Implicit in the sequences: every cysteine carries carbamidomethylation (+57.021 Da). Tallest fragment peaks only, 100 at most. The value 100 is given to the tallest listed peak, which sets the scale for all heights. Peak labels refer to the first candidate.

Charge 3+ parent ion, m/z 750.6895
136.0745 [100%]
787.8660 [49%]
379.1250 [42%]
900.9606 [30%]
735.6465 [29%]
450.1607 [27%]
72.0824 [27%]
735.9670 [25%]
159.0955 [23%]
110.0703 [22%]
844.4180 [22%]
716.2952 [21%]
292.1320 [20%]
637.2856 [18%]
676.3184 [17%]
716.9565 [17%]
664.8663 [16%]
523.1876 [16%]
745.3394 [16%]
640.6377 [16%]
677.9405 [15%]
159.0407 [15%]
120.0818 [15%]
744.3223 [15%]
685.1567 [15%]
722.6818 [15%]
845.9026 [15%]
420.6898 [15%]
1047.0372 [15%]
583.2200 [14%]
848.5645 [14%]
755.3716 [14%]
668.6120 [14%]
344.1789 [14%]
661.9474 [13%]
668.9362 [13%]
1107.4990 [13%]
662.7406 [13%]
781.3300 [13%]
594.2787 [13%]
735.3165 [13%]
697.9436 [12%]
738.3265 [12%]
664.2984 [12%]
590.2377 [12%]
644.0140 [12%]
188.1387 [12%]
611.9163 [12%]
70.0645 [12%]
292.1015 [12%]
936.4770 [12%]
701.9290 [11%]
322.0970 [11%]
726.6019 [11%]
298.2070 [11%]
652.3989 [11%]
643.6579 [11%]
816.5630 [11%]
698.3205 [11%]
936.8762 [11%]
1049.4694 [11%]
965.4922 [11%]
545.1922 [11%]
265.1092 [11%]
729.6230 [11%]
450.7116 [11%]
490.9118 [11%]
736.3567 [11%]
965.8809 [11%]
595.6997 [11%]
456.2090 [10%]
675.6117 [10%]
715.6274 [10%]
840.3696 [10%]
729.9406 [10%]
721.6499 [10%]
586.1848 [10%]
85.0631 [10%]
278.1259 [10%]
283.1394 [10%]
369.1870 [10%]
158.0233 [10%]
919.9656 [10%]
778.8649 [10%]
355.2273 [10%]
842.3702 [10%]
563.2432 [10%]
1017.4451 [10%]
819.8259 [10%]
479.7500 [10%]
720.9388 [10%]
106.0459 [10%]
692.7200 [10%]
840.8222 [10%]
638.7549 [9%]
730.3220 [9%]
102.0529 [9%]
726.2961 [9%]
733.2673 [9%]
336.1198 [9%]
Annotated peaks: y9 (1049.4694) | y11++ +SH (637.2856) | y13++ +TT (738.3265) | y14++ +V (787.8660) | y15++ +I (844.4180) | y16++ +L (900.9606) | y17++ +A (936.4770) | y18+++ +G (643.6579) | b1 +(carb)-D (159.0407) | b2 +Y (322.0970) | b3 +G (379.1250) | b4 +A (450.1607) | b5 +L (563.2432) | b6 +I (676.3184) | y6-NH3 (745.3394) | y14-H2O++ (778.8649) | immonium V (72.0824) | immonium H (110.0703) | immonium Y (136.0745)
Leading candidate: (carb)-DYGALIVTTSHGVMSHYEAR
Certainty: 0.40
Other candidates: something else (prob. 0.60)
Observed mass: 2249.047 Da

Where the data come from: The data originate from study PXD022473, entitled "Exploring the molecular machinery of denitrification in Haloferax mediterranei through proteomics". Biological source: Haloferax mediterranei ATCC 33500. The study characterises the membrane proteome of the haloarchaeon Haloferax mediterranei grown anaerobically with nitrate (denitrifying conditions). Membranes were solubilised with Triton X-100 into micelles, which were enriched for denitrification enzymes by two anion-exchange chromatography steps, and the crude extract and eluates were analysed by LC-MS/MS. Sample conditions: strain: R-4 (ATCC 33500); material: membrane fraction (detergent micelles); genotype: wild type; treatment: anaerobic with 50 mM nitrate (denitrifying); time: 6 days anaerobic incubation; medium: 20% salt water with 0.5% yeast extract; extract: Triton X-100 solubilised membrane proteins; method: reversed-phase peptide LC, positive ESI QTOF, Auto MS/MS. Enzyme used for proteolysis: trypsin. Precursor fragmentation: CID.